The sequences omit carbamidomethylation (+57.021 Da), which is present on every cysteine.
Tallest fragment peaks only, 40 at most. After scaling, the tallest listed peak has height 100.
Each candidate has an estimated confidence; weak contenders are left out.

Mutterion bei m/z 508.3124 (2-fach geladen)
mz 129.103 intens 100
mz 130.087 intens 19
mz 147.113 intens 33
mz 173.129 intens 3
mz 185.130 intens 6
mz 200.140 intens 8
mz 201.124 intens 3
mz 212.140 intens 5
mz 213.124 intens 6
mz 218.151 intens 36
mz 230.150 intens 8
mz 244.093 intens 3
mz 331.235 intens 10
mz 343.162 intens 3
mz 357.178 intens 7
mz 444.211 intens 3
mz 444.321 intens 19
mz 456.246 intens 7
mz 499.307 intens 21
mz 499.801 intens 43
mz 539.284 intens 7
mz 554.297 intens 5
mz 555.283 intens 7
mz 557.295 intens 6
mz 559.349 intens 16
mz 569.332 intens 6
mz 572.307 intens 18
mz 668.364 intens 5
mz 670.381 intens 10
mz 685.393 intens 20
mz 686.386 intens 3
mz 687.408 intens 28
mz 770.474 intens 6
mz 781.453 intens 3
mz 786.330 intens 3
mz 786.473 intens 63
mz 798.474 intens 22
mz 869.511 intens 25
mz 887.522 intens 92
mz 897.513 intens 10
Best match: KTVQDLLAK
Certainty: 99%
Next best: none close
Modifications: none
Calculated mass: 1014.6073 Da
Mass error: +2.9 ppm
Matched intensity: 94%
Protein match: Tuftelin (TUFT1, Q9NNX1)
Position in protein: 174-182
Organism: Homo sapiens
Observed mass: 1014.610 Da
Peak identities: y1-H2O = 129.103, y1-NH3 = 130.087, y1 = 147.113, LA internal = 185.130, y2-H2O = 200.140, y2-NH3 = 201.124, b2-H2O = 212.140, b2-NH3 = 213.124, y2 = 218.151, b2 = 230.150, QD internal = 244.093, y3 = 331.235, VQD internal = 343.162, QDL internal = 357.178, TVQD internal = 444.211, y4 = 444.321, VQDL internal = 456.246, parent-H2O^2+ = 499.307, parent-NH3^2+ = 499.801, b5-H2O = 554.297, b5-NH3 = 555.283, y5 = 559.349, b5 = 572.307, b6-NH3 = 668.364, y6-NH3 = 670.381, b6 = 685.393, y6 = 687.408, b7-NH3 = 781.453, y7 = 786.473, b7 = 798.474, b8 = 869.511, y8 = 887.522

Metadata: The sample derives from Homo sapiens. The proteins underwent trypsin digestion. The technique used to fragment the peptides was HCD.